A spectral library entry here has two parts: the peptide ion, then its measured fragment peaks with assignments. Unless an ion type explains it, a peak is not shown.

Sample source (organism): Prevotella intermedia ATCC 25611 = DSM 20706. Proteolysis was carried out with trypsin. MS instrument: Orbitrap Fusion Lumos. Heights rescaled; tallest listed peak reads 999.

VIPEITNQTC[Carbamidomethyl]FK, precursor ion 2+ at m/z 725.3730
102.0548 54 immonium E
120.0806 116 immonium F
129.1021 258 y1-H2O
130.0865 82 y1-NH3
147.1126 223 y1
185.1647 348 a2
199.1079 260 int(PE-CO)
213.1596 122 b2
227.1026 714 int(PE)
294.1819 118 y2
340.1863 118 int(IPE)
441.2370 80 int(PEIT)
454.2118 114 y3
555.2625 112 y4
610.7900 103 y10-NH3++
619.2979 999 y10++
683.3162 90 y5
797.3618 180 y6
898.4090 528 y7
1011.4928 595 y8
1140.5333 250 y9
1237.5854 585 y10
Est. probability: 99%

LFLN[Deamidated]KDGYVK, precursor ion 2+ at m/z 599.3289
86.0961 252 immonium L/I
120.0805 384 immonium F
129.1019 209 y1-H2O
130.0859 140 y1-NH3
136.0755 49 immonium Y
147.1125 305 y1
229.1182 24 int(LN[Deamidated])
233.1647 999 a2
244.1289 56 int(N[Deamidated]K)
246.1810 93 y2
261.1596 529 b2
336.1187 42 int(DGY)
359.1553 24 int(N[Deamidated]KD)
374.2445 31 b3
376.1862 50 int(FLN[Deamidated])
412.7109 43 y7++
435.1866 37 int(DGYV)
464.2142 32 int(KDGY)
466.2658 222 y4
469.2530 320 y8++
472.2398 33 b4-NH3
489.2708 24 b4
533.7817 22 y9-H2O++
542.7870 567 y9++
563.2814 89 y5-H2O
581.2917 151 y5
590.3204 29 precursor-H2O++
709.3867 255 y6
732.3908 48 b6
806.4031 32 y7-H2O
824.4137 544 y7
919.4864 51 y8-H2O
937.4969 881 y8
952.4759 122 b8
1051.5435 36 b9
1084.5642 180 y9
Est. probability: 99%